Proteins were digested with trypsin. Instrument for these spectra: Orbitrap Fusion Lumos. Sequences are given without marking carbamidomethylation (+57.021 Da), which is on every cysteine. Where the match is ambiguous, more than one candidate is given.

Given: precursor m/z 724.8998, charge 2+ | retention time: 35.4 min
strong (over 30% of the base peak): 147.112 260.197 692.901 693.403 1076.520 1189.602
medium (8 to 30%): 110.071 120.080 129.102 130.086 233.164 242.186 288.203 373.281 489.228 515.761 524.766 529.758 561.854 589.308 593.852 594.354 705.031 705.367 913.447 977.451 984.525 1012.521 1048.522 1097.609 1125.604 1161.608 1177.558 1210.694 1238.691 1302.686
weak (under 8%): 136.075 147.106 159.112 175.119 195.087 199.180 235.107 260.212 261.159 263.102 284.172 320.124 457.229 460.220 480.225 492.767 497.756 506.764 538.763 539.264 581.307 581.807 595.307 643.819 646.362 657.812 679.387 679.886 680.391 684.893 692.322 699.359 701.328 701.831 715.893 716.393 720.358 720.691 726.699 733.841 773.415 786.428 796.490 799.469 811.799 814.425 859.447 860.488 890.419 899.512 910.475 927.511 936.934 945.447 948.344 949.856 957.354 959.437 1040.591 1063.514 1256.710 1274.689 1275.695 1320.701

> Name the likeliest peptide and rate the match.
FDGLRPGM(+15.99)SVILK
Certainty: 99%
Runners-up: none

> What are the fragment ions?
120.080,F immonium
129.102,y1-H2O
130.086,y1-NH3
147.112,y1
235.107,a2
242.186,y2-H2O
260.197,y2
263.102,b2
320.124,b3
373.281,y3
480.225,b9-H2O^2
489.228,b9^2
529.758,b10-H2O^2
538.763,b10^2
539.264,b10^2 isotope
561.854,y11-CH4SO^2
589.308,b5
593.852,y11^2
594.354,y11^2 isotope
595.307,b11^2
692.901,p-CH4SO^2
693.403,p-CH4SO^2 isotope
715.893,p-H2O^2
716.393,p-NH3^2
796.490,y8-CH4SO
860.488,y8
890.419,b8
913.447,b9-CH4SO
959.437,b9-H2O
977.451,b9
1012.521,b10-CH4SO
1048.522,a10
1076.520,b10
1125.604,b11-CH4SO
1161.608,a11
1189.602,b11
1238.691,b12-CH4SO
1274.689,a12
1275.695,a12 isotope
1302.686,b12